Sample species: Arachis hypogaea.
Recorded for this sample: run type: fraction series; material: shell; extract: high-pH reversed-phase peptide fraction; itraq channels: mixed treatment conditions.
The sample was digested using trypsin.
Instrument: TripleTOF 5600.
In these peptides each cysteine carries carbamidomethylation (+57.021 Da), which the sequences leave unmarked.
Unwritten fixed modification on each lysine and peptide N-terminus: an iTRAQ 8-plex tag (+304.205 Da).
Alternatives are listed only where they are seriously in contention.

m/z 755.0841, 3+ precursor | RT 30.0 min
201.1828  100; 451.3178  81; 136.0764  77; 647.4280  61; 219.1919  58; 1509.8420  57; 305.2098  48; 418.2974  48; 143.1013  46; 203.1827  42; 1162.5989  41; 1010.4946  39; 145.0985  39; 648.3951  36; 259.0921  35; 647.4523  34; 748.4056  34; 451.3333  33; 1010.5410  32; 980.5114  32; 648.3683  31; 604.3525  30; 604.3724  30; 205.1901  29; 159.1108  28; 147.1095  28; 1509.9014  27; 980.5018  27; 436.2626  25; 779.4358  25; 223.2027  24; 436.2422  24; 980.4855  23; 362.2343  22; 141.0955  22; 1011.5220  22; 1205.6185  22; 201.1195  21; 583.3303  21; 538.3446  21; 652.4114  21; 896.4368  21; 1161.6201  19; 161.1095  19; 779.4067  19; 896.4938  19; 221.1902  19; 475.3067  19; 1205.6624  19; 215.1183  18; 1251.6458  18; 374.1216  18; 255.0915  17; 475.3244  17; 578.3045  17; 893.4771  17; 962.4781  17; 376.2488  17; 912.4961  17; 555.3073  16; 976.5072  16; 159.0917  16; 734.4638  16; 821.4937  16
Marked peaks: Y immonium (136.0764), intact tag (305.2098), b1 (418.2974), y1 (451.3178), y3 (647.4280), b3 (648.3951), y4 (734.4638), b4 (779.4358), y5 (821.4937), b5 (893.4771), b6-H2O (962.4781), b6 (980.5018), b8-H2O (1162.5989)
Plausible peptides:
* LTEMNSISVYSSPVK (confidence 99%)
PTMs: only the fixed ones
Theoretical neutral mass: 2262.2391 Da
Precursor error: -3.8 ppm
Bonds covered: 9 of 14
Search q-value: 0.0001
Protein match: protein disulfide-isomerase (Ahy_A07g037335, A0A444Y916)